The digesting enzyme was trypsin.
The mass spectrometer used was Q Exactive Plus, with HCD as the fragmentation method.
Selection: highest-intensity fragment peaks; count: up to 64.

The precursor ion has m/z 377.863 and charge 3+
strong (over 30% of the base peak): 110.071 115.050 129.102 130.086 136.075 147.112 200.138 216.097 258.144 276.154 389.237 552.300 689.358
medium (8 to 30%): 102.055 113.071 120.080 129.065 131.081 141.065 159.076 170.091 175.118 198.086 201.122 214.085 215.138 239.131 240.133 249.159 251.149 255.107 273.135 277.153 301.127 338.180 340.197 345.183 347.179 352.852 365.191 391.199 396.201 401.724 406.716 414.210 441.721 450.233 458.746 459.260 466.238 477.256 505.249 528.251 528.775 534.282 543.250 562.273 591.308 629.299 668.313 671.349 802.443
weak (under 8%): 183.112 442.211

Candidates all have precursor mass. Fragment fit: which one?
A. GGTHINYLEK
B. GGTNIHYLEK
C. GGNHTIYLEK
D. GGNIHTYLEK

B; GGTNIHYLEK. The matched b and y ions number 8 for A, 11 for B, 5 for C and 5 for D.

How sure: 0.99
Annotated peaks:
102.055 → imm. E
110.071 → imm. H
115.050 → b2
129.102 → y1-H2O
130.086 → y1-NH3
131.081 → int GT-CO
136.075 → imm. Y
141.065 → int GT-H2O
147.112 → y1
159.076 → int GT
198.086 → b3-H2O
216.097 → b3
249.159 → int YL-CO
251.149 → int IH
258.144 → y2-H2O
273.135 → int HY-CO
276.154 → y2
277.153 → int YL
301.127 → int HY
345.183 → y5^2+
365.191 → int NIH
389.237 → y3
401.724 → y6^2+
414.210 → int IHY
450.233 → y7-NH3^2+
458.746 → y7^2+
466.238 → int TNIH
528.251 → int NIHY
528.775 → y9-H2O^2+
543.250 → int HYLE
552.300 → y4
562.273 → b6-H2O
671.349 → y5-H2O
689.358 → y5
802.443 → y6